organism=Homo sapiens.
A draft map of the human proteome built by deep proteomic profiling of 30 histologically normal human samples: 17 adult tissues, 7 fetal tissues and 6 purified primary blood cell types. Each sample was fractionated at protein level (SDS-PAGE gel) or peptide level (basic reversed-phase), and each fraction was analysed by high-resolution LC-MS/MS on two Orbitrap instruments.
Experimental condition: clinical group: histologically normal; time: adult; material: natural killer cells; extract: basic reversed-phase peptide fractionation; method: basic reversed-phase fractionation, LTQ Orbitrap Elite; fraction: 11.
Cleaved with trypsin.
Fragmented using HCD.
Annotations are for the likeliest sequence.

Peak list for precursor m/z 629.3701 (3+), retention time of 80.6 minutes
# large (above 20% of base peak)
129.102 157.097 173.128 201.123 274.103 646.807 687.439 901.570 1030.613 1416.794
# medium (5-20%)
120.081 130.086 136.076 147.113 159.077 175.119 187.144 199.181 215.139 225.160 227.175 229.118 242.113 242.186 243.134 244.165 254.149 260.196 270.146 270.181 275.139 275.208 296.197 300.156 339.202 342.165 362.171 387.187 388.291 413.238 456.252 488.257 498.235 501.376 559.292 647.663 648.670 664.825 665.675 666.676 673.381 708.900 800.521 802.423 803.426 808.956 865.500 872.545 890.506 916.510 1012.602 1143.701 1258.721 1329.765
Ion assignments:
129.102,a1
130.086,y1-NH3
147.113,y1
157.097,b1
159.077,int SA
173.128,int LS-CO
187.144,int TI-CO
199.181,int IL-CO
201.123,int LS
215.139,int TI
227.175,int IL
229.118,int DI
242.186,a2
243.134,int IE
270.181,b2
274.103,int SAD
275.208,y2
300.156,int ADI
339.202,b3-H2O
387.187,int ISAD
388.291,y3
413.238,int IGEI
501.376,y4
687.439,y6
708.900,y13++
800.521,y7
808.956,y15++
865.500,y16++
901.570,y8
1012.602,y9-H2O
1030.613,y9
1143.701,y10
1258.721,y11
1329.765,y12
1416.794,y13
Assignment: (+43.01)-ILSISADIETIGEILKK
Est. probability: 0.99
Mods: carbamylation on the N-terminus | Molecular formula: C84H148N20O28 | Precursor error: +6.0 ppm | Source protein: Heterogeneous nuclear ribonucleoprotein K (HNRNPK, P61978) | Position in protein: 87-103 | Organism: Homo sapiens | Residues whose order the peaks leave open: S3-I4, G12-E13